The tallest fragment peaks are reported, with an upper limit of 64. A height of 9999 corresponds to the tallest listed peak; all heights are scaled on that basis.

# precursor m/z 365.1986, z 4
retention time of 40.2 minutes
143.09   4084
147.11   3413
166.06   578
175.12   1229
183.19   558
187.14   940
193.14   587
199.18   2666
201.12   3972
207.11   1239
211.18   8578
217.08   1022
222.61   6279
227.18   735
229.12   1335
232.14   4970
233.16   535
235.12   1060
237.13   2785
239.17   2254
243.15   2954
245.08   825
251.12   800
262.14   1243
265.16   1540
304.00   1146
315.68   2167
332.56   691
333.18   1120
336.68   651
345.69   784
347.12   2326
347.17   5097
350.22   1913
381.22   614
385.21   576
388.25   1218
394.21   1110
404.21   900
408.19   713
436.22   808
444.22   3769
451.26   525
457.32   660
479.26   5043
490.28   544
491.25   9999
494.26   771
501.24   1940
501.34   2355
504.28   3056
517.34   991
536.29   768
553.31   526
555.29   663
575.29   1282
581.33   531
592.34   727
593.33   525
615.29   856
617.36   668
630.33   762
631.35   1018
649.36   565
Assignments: 147.11 = y1 +K, 381.22 = y3 +PH, 553.31 = y5 +TA, 345.69 = y6^2 +H, 394.21 = y7^2 +P, 227.18 = b2 +LL, 336.68 = y6-H2O^2, 385.21 = y7-H2O^2, 199.18 = a2
Likeliest peptide: LLDELSPHTAPHK
Posterior probability: 0.90
Modified residues: none
Elemental formula: C65H104N18O20
Bonds covered: 6 of 12
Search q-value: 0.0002
Source protein: Ferrochelatase, mitochondrial (FECH, P22600)
Location: 139-151
Neutral mass: 1456.765 Da
Order taken from the database: D3-S6, T9-A10, P11-H12
Further peaks fit a co-eluting peptide: VHIEIGPDGR/3 at m/z 364.86, with 175.12 = y1, 232.14 = y2, 237.13 = b2, 347.17 = y3, 350.22 = b3, 444.22 = y4, 479.26 = b4, 501.24 = y5, 592.34 = b5, 649.36 = b6

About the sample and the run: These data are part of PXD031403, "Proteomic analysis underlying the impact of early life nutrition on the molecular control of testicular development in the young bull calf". The sample was obtained from Bos taurus. Sample details: material: testes parenchyma. The proteins had been digested by trypsin. Instrument: Q Exactive, HCD.